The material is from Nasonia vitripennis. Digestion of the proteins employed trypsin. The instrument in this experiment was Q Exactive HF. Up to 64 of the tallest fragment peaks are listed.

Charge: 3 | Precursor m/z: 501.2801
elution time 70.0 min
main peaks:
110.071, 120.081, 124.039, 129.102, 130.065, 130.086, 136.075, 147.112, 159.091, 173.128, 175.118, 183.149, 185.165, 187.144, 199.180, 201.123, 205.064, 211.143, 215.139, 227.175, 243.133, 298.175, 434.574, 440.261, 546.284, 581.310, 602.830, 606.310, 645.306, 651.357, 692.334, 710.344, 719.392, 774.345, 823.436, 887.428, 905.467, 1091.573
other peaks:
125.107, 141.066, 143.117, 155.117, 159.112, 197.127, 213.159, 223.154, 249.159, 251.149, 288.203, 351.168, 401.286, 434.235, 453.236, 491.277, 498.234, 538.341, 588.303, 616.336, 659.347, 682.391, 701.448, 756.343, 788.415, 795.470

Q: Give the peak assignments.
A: 129.102 -> y1-H2O | 130.086 -> y1-NH3 | 147.112 -> y1 | 159.091 -> immonium W | 173.128 -> a2 | 201.123 -> b2 | 298.175 -> b3 | 434.574 -> y11(3+) | 453.236 -> y7(2+) | 491.277 -> y4 | 546.284 -> y9(2+) | 588.303 -> y5-H2O | 602.830 -> y10(2+) | 606.310 -> y5 | 651.357 -> y11(2+) | 719.392 -> y6 | 905.467 -> y7 | 1091.573 -> y9

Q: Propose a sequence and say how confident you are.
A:
#1 LSPLSVWLDKSEK, 99%
Further peaks fit a co-eluting peptide: ILEFFGM(ox)K [z=2] - 227.175 -> b2 | 351.168 -> y3 | 498.234 -> y4 | 645.306 -> y5 | 774.345 -> y6 | 887.428 -> y7